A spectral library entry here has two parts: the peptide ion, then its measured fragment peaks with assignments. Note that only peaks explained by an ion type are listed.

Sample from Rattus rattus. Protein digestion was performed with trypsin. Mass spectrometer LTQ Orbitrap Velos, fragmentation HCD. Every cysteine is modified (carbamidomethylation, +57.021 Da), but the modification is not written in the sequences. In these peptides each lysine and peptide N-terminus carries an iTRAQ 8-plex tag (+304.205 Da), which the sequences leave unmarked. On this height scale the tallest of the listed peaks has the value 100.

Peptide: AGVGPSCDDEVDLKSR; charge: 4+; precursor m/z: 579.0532
[127.087, 13] = internal-GP-CO
[133.043, 6] = immonium C(cam)
[155.082, 8] = internal-GP
[157.097, 8] = internal-GV
[175.119, 7] = y1
[242.113, 5] = internal-GPS
[262.151, 7] = y2
[305.209, 8] = tag ion
[376.247, 35] = b1
[404.270, 29] = y4(2+)
[433.269, 100] = b2
[461.783, 12] = y5(2+)
[504.342, 24] = a3
[511.317, 13] = y6(2+)
[532.336, 28] = b3
[561.364, 18] = a4
[566.833, 5] = y7-H2O(2+)
[575.839, 19] = y7(2+)
[589.358, 41] = b4
[633.352, 18] = y8(2+)
[690.866, 19] = y9(2+)
[770.881, 16] = y10(2+)
[805.390, 5] = y11-H2O(2+)
[807.532, 10] = y4
[814.398, 22] = y11(2+)
[862.924, 10] = y12(2+)
[891.432, 5] = y13(2+)
[922.560, 10] = y5
[1021.631, 6] = y6
Certainty: near certain, 99%

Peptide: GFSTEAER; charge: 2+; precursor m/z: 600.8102
[102.055, 27] = immonium E
[112.087, 15] = immonium R-NH3
[158.092, 37] = y1-NH3
[175.119, 100] = y1
[287.135, 9] = y2-NH3
[362.231, 45] = b1
[375.198, 18] = y3
[481.303, 15] = a2
[509.299, 13] = b2
Certainty: near certain, 98%

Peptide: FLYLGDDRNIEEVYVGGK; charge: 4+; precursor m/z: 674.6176
[102.055, 5] = immonium E
[136.076, 81] = immonium Y
[305.210, 6] = tag ion
[424.284, 5] = a1
[451.315, 14] = y1
[452.277, 23] = b1
[508.336, 20] = y2
[537.366, 3] = a2
[565.359, 100] = b2
[664.427, 16] = y4
[699.867, 8] = b9(2+)
[728.426, 18] = b3
[756.411, 7] = b10(2+)
[820.932, 28] = b11(2+)
[827.491, 4] = y5
[841.510, 5] = b4
[885.453, 80] = b12(2+)
[934.987, 20] = b13(2+)
[1013.557, 9] = b6
[1016.518, 4] = b14(2+)
Certainty: near certain, 99%